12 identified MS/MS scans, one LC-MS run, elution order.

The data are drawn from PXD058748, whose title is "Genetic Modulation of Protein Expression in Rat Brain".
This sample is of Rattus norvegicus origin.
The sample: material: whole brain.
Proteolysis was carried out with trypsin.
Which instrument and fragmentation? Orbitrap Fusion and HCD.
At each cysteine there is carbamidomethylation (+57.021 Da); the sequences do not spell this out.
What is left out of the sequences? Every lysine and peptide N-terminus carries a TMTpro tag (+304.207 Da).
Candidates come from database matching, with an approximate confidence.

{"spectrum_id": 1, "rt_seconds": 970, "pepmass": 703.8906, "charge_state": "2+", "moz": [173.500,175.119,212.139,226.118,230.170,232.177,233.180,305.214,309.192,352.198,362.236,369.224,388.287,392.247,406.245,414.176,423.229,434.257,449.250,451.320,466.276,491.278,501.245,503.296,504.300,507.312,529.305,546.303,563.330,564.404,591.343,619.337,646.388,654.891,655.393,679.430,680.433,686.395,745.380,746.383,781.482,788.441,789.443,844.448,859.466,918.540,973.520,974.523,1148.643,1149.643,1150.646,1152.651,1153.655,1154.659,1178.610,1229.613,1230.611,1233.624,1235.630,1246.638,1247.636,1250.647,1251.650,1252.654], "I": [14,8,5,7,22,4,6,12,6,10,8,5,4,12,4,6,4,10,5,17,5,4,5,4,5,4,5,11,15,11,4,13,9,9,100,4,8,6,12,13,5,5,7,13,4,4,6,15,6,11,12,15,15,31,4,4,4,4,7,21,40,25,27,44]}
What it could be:
1. EGGAPQPPPPR: 99%
Mass error: +2.0 ppm | Intensity explained: 17% | Bond coverage: 7 of 10 | Organism: Rattus norvegicus | Neutral mass: 1405.767 Da | Residues whose order the peaks leave open: G3-A4, P5-Q6
Annotated peaks: 175.12 y1, 305.21 cleaved tag, 352.20 y3-NH3, 369.22 y3, 434.26 b1, 449.25 y4-NH3, 466.28 y4, 491.28 b2, 546.30 y5-NH3, 563.33 y5, 591.34 a4, 619.34 b4, 788.44 y7, 844.45 b6, 973.52 y10

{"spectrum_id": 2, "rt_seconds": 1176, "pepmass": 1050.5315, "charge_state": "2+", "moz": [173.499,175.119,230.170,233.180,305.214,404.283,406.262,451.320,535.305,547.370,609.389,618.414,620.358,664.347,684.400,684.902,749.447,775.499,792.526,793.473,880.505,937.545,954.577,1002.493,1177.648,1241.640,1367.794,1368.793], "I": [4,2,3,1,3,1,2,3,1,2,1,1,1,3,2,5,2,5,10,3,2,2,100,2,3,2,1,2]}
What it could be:
1. TEEPSGAEDSPSGTK: 90%
Mass error: -1.5 ppm | Intensity explained: 10% | Bond coverage: 7 of 14 | Neutral mass: 2099.048 Da | Residues whose order the peaks leave open: P4-D9, P11-S12, G13-T14
Annotated peaks: 305.21 cleaved tag, 406.26 b1, 451.32 y1, 535.31 b2, 609.39 y3, 664.35 b3, 793.47 y5, 880.51 y6

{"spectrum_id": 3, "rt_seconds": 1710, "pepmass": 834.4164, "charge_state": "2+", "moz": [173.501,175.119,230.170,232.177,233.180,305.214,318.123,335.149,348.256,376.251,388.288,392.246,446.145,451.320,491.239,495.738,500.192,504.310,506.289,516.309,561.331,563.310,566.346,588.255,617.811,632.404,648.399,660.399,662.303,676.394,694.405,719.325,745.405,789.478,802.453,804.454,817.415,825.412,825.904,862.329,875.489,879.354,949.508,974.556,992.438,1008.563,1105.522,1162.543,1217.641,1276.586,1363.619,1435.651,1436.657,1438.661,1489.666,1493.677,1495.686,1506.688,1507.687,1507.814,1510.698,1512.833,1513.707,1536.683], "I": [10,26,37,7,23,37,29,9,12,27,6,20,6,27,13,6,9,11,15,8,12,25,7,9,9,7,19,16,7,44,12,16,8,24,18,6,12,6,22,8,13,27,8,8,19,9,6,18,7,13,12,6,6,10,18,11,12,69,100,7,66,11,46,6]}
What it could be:
1. SNGLICGGNGVCR: 99%
Mass error: -1.3 ppm | Intensity explained: 37% | Bond coverage: 10 of 12 | Organism: Rattus norvegicus | Neutral mass: 1666.818 Da | Residues whose order the peaks leave open: G8-N9, G10-V11
Annotated peaks: 175.12 y1, 305.21 cleaved tag, 318.12 y2-NH3, 335.15 y2, 392.25 b1, 491.24 y4, 506.29 b2, 563.31 b3, 588.26 y5-NH3, 648.40 a4, 662.30 y6, 676.39 b4, 719.33 y7, 789.48 b5, 825.41 precursor-H2O++, 825.90 precursor-NH3++, 862.33 y8-NH3, 879.35 y8, 949.51 b6, 992.44 y9, 1105.52 y10, 1162.54 y11, 1276.59 y12

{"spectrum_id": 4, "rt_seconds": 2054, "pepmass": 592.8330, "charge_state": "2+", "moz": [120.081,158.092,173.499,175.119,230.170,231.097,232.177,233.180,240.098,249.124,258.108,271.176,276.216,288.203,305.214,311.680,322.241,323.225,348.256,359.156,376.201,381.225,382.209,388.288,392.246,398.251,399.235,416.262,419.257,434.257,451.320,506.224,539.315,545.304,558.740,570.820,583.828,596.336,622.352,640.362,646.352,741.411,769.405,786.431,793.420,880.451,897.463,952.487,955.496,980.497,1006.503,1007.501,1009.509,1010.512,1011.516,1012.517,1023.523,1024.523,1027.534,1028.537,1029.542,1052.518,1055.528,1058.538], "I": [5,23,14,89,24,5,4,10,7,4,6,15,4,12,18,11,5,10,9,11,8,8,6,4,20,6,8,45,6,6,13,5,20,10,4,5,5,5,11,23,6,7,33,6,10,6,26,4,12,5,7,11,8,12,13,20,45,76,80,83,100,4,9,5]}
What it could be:
1. SFTEQLR: 99%
Mass error: -0.6 ppm | Intensity explained: 37% | Bond coverage: 6 of 6 | Neutral mass: 1183.651 Da | Residues whose order the peaks leave open: none
Annotated peaks: 120.08 imm(F), 158.09 y1-NH3, 175.12 y1, 271.18 y2-NH3, 288.20 y2, 305.21 cleaved tag, 359.16 int TEQ, 392.25 b1, 398.25 y3-H2O, 399.24 y3-NH3, 416.26 y3, 506.22 int FTEQ, 539.32 b2, 545.30 y4, 583.83 precursor-H2O++, 622.35 b3-H2O, 640.36 b3, 646.35 y5, 741.41 a4, 769.41 b4, 793.42 y6, 897.46 b5

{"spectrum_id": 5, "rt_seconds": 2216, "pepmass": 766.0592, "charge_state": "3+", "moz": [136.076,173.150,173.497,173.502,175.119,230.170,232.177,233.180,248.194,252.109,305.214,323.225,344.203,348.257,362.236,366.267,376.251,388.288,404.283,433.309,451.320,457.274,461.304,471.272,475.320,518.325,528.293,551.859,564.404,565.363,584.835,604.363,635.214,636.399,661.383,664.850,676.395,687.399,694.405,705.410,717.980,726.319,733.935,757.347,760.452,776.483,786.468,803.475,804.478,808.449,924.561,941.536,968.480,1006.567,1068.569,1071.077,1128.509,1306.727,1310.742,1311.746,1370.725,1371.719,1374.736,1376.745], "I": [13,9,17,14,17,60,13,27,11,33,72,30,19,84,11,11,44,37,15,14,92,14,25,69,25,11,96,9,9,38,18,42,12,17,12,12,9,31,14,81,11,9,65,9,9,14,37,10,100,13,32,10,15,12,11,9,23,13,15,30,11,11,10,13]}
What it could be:
1. AVETVHNLCCNENK: 99%
Mass error: -1.7 ppm | Intensity explained: 59% | Bond coverage: 13 of 13 | Organism: Rattus norvegicus | Neutral mass: 2295.156 Da | Residues whose order the peaks leave open: none
Annotated peaks: 252.11 int HN, 305.21 cleaved tag, 348.26 a1, 376.25 b1, 433.31 y1-H2O, 451.32 y1, 471.27 b6++, 475.32 b2, 528.29 b7++, 565.36 y2, 584.84 b8++, 604.36 b3, 664.85 b9++, 676.40 y3-H2O, 687.40 b4-H2O, 694.41 y3, 705.41 b4, 776.48 a5, 786.47 b5-H2O, 804.48 b5, 808.45 y4, 941.54 b6, 968.48 y5, 1128.51 y6

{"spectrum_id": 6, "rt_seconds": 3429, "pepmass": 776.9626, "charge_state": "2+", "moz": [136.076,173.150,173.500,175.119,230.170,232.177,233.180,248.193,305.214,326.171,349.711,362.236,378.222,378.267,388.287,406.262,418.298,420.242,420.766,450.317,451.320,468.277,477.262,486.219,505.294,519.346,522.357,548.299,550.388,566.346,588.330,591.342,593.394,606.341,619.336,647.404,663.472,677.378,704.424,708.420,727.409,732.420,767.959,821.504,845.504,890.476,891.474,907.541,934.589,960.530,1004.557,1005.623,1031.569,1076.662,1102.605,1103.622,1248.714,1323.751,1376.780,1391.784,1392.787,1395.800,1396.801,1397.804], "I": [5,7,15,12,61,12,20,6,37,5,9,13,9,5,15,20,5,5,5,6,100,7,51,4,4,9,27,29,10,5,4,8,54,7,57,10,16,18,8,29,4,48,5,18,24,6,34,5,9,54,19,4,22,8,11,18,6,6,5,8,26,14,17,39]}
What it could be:
1. GDAALLDAAK: 99%
Mass error: -0.7 ppm | Intensity explained: 54% | Bond coverage: 9 of 9 | Neutral mass: 1551.911 Da | Residues whose order the peaks leave open: none
Annotated peaks: 305.21 cleaved tag, 362.24 b1, 451.32 y1, 477.26 b2, 522.36 y2, 548.30 b3, 591.34 a4, 593.39 y3, 619.34 b4, 704.42 a5, 708.42 y4, 732.42 b5, 767.96 precursor-H2O++, 821.50 y5, 845.50 b6, 934.59 y6, 960.53 b7, 1005.62 y7, 1031.57 b8, 1076.66 y8, 1102.61 b9

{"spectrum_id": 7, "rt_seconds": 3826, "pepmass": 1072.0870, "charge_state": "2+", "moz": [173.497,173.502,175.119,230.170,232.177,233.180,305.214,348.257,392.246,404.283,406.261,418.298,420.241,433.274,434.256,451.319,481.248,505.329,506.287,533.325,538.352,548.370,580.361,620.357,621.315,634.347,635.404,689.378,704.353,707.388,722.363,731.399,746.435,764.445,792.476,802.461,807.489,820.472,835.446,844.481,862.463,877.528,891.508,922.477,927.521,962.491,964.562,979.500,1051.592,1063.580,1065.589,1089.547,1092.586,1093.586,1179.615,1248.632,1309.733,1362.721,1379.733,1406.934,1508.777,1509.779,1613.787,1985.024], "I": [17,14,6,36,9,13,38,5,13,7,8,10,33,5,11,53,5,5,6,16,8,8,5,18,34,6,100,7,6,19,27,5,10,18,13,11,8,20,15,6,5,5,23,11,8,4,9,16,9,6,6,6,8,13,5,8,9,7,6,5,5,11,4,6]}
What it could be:
1. SNDTLSGISSIEPSK: 99%
Mass error: -3.3 ppm | Intensity explained: 49% | Bond coverage: 14 of 14 | Organism: Rattus norvegicus | Neutral mass: 2142.159 Da | Residues whose order the peaks leave open: none
Annotated peaks: 305.21 cleaved tag, 392.25 b1, 451.32 y1, 506.29 b2, 538.35 y2, 621.32 b3, 635.40 y3, 704.35 b4-H2O, 722.36 b4, 746.44 y4-H2O, 764.45 y4, 835.45 b5, 877.53 y5, 922.48 b6, 964.56 y6, 979.50 b7, 1051.59 y7, 1063.58 precursor-NH3++, 1092.59 b8, 1179.62 b9, 1248.63 b10-H2O, 1379.73 b11, 1508.78 b12

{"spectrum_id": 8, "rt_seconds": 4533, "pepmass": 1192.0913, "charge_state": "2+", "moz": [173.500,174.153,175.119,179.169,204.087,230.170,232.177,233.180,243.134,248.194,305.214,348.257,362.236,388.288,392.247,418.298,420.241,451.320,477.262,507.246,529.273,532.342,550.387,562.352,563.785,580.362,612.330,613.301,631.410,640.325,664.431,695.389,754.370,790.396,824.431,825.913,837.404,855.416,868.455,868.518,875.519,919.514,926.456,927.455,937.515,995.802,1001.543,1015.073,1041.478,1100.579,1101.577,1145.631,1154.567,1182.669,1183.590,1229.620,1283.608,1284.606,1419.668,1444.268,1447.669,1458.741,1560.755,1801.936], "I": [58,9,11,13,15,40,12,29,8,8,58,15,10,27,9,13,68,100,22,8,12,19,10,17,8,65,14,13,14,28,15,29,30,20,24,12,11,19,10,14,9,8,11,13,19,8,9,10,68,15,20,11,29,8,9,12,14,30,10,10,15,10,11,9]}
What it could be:
1. DGYNTADIEYLEDEK: 99%
Mass error: -1.8 ppm | Intensity explained: 55% | Bond coverage: 14 of 14 | Neutral mass: 2382.168 Da | Residues whose order the peaks leave open: none
Annotated peaks: 243.13 int IE, 305.21 cleaved tag, 392.25 a1, 420.24 b1, 451.32 y1, 477.26 b2, 562.35 y2-H2O, 580.36 y2, 612.33 a3, 640.33 b3, 695.39 y3, 754.37 b4, 824.43 y4, 837.40 b5-H2O, 855.42 b5, 926.46 b6, 927.46 b6 13C, 937.52 y5, 1041.48 b7, 1100.58 y6, 1101.58 y6 13C, 1154.57 b8, 1183.59 precursor-NH3++, 1229.62 y7, 1283.61 b9

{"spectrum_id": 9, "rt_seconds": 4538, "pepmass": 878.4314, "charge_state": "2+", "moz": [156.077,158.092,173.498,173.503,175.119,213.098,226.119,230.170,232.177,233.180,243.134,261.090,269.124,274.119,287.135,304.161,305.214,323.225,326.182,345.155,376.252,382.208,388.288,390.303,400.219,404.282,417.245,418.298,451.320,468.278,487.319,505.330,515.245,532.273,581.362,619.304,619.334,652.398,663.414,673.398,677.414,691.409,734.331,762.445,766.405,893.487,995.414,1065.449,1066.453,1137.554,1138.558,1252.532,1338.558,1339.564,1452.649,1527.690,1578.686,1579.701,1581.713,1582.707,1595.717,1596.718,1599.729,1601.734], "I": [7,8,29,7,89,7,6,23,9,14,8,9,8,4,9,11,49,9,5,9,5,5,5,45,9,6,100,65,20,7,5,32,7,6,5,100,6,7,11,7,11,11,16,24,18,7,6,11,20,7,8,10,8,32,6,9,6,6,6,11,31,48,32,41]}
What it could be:
1. ISWAMEDSDLER: 99%
Mass error: +0.7 ppm | Intensity explained: 58% | Bond coverage: 11 of 11 | Organism: Rattus norvegicus | Neutral mass: 1754.848 Da | Residues whose order the peaks leave open: none
Annotated peaks: 158.09 y1-NH3, 175.12 y1, 243.13 int LE, 261.09 int ME, 274.12 int SW, 287.14 y2-NH3, 304.16 y2, 305.21 cleaved tag, 345.16 int SWA, 390.30 a1, 400.22 y3-NH3, 417.25 y3, 418.30 b1, 487.32 b2-H2O, 505.33 b2, 515.25 y4-NH3, 532.27 y4, 619.30 y5, 663.41 a3, 673.40 b3-H2O, 691.41 b3, 734.33 y6, 762.45 b4, 893.49 b5, 1065.45 y9, 1137.55 b7, 1138.56 b7 13C, 1338.56 y11

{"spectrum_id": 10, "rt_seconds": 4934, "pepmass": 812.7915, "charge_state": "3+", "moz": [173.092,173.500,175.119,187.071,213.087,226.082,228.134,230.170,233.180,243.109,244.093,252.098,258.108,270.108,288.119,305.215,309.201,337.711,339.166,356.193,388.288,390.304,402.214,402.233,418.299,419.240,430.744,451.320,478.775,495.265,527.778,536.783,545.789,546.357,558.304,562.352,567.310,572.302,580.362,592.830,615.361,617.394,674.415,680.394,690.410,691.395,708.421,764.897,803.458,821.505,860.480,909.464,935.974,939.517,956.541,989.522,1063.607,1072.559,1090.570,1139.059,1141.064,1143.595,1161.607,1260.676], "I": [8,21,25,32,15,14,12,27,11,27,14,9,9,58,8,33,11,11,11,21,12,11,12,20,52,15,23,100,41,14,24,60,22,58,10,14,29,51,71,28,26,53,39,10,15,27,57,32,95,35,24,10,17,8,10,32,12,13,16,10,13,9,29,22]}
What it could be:
1. IQAGEGETAVLNQLQEK: 99%
Mass error: +0.4 ppm | Intensity explained: 62% | Bond coverage: 15 of 16 | Organism: Rattus norvegicus | Neutral mass: 2435.353 Da | Residues whose order the peaks leave open: N12-Q13
Annotated peaks: 173.09 int TA, 187.07 int GE, 226.08 int GEG-H2O, 228.13 int LN, 243.11 int NQ, 244.09 int GEG, 258.11 int QE, 270.11 int GET-H2O, 288.12 int GET, 305.22 cleaved tag, 356.19 int LNQ, 390.30 a1, 418.30 b1, 451.32 y1, 546.36 b2, 562.35 y2-H2O, 580.36 y2, 617.39 b3, 674.42 b4, 690.41 y3-H2O, 691.40 y3-NH3, 708.42 y3, 803.46 b5, 821.51 y4, 860.48 b6, 989.52 b7, 1063.61 y6, 1072.56 b8-H2O, 1090.57 b8, 1143.60 b9-H2O, 1161.61 b9, 1260.68 b10
Likely also present: FDINDATGDLDANRPVPFR, 3+, precursor 813.09. Ions: 175.12 y1, 419.24 y3, 567.31 b2, 615.36 y5, 680.39 b3, 909.46 b5, 956.54 y8

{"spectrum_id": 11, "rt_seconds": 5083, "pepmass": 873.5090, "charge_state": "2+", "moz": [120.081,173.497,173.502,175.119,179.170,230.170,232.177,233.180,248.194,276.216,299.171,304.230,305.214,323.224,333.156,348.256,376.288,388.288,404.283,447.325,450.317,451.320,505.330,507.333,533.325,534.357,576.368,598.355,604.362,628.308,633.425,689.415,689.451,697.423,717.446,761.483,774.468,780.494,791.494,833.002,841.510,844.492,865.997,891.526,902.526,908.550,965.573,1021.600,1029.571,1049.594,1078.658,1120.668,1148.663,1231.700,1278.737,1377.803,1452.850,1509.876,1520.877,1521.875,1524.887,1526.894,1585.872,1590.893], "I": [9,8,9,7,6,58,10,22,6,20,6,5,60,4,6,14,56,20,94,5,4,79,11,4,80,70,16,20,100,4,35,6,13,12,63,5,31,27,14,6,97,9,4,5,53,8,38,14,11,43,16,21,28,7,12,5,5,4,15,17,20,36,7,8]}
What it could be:
1. VEALGQFVM[Oxidation]K: 99%
Mass error: -0.5 ppm | Intensity explained: 76% | Bond coverage: 9 of 9 | Organism: Rattus norvegicus | Neutral mass: 1745.003 Da | Residues whose order the peaks leave open: none
Annotated peaks: 120.08 imm(F), 299.17 int LGQ, 305.21 cleaved tag, 333.16 int GQF, 376.29 a1, 404.28 b1, 451.32 y1, 505.33 a2, 533.33 b2, 534.36 y2-CH4SO, 576.37 a3, 598.36 y2, 604.36 b3, 633.43 y3-CH4SO, 689.45 a4, 697.42 y3, 717.45 b4, 774.47 b5, 780.49 y4-CH4SO, 841.51 precursor-CH4SO++, 844.49 y4, 902.53 b6, 908.55 y5-CH4SO, 965.57 y6-CH4SO, 1021.60 a7, 1029.57 y6, 1049.59 b7, 1078.66 y7-CH4SO, 1120.67 a8, 1148.66 b8, 1231.70 b9-CH4SO, 1278.74 y9-CH4SO

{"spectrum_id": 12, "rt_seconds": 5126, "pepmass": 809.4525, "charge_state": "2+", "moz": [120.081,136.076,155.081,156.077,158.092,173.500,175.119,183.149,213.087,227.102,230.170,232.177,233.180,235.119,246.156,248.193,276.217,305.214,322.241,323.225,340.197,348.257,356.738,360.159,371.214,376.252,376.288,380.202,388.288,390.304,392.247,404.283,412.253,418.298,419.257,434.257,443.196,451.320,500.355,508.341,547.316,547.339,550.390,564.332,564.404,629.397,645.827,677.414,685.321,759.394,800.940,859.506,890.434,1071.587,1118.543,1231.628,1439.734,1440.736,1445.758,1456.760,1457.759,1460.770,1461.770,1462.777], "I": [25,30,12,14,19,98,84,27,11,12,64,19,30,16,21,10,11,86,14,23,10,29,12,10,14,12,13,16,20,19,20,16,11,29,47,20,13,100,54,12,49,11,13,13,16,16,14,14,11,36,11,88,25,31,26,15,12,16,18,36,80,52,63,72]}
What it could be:
1. NQPDMVELLVR: 99%
Mass error: +1.5 ppm | Intensity explained: 34% | Bond coverage: 8 of 10 | Organism: Rattus norvegicus | Neutral mass: 1616.890 Da | Residues whose order the peaks leave open: P3-D4, L9-V10
Annotated peaks: 158.09 y1-NH3, 175.12 y1, 305.21 cleaved tag, 360.16 int MVE, 419.26 b1, 443.20 int PDMV, 500.36 y4, 547.32 b2, 629.40 y5, 685.32 int PDMVEL, 759.39 b4, 800.94 precursor-NH3++, 859.51 y7, 890.43 b5, 1071.59 y9, 1118.54 b7, 1231.63 b8